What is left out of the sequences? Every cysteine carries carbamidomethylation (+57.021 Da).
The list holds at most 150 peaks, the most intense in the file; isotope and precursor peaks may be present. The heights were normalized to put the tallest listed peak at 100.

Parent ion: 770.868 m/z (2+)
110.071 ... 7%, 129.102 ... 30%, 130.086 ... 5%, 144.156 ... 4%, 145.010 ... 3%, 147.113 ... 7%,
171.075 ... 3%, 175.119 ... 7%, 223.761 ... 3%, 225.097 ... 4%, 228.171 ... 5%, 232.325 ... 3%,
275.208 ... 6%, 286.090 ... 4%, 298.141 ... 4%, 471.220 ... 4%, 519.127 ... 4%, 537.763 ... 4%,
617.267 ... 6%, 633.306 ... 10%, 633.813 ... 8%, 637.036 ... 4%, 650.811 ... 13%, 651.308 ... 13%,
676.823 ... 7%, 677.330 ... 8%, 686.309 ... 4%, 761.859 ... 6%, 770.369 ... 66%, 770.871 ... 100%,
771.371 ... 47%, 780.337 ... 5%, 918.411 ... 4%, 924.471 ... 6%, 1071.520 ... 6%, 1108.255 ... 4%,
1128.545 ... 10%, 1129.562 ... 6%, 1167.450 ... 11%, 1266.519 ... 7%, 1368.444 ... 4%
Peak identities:
129.102	y1-H2O
1167.450	b10
633.306	y10++
1128.545	y9
633.813	y10++ M+1
677.330	y11++ M+1
1266.519	b11
676.823	y11++
110.071	immonium H
147.113	y1
275.208	y2
1071.520	y8
924.471	y7
761.859	parent-H2O++
617.267	b6
130.086	y1-NH3
228.171	int(VK)
780.337	b7
225.097	int(SH)
171.075	b2-H2O
Possible sequences: {"STSHGFYEEEVKK": "99%"}
PTMs: none; Chemical formula: C68H101N17O24; Calculated mass: 1539.7205 Da; Bond coverage: 9 of 12; Measured neutral mass: 1539.721 Da; Termini: one end was not made by the enzyme

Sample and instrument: The study covers Homo sapiens and Mus musculus. Protease for the digest: trypsin. Instrument of acquisition: Q Exactive.